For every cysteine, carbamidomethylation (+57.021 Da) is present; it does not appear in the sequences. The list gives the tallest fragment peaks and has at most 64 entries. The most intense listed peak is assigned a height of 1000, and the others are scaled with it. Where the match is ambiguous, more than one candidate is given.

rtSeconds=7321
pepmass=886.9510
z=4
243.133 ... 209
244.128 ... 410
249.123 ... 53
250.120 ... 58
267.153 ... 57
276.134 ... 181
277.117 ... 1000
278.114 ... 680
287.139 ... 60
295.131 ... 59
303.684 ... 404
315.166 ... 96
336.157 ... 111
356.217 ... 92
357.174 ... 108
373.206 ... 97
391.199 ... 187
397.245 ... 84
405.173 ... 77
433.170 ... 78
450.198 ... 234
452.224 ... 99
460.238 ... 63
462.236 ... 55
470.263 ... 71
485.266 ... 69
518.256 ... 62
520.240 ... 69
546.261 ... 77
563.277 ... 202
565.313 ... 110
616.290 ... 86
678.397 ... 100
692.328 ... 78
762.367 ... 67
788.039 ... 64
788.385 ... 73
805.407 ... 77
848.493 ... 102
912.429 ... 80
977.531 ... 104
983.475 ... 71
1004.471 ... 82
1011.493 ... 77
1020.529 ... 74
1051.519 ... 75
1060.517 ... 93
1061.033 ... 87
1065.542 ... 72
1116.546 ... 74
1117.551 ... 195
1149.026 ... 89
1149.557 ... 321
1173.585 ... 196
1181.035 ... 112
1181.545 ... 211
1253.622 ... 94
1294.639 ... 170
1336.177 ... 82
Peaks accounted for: 277.117 = y2-H2O, 450.198 = b4, 563.277 = b5, 391.199 = int(YNI), 276.134 = int(GAF), 336.157 = b3, 357.174 = int(NIE), 1253.622 = y11-NH3, 356.217 = int(IEL), 912.429 = y8, 692.328 = b6, 433.170 = b4-NH3, 546.261 = b5-NH3, 805.407 = b7, 788.385 = b7-NH3, 470.263 = int(NIEL), 520.240 = int(YNIE), 295.131 = y2, 462.236 = int(AYNI)
Rank 1: TAYNIELIELLSDKHLEYEKETGAFQLTEF
Certainty: 0.60
Close rivals: another sequence or form (prob. 0.40)

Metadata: The sample was taken from Streptococcus mutans serotype C. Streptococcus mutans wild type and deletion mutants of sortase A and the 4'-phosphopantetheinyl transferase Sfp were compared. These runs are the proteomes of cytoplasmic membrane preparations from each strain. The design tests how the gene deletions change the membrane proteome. Conditions of this sample: material: cytoplasmic membrane; medium: Terleckyj defined medium; genotype: wild type. Digestion: trypsin. These spectra were measured on Q Exactive HF.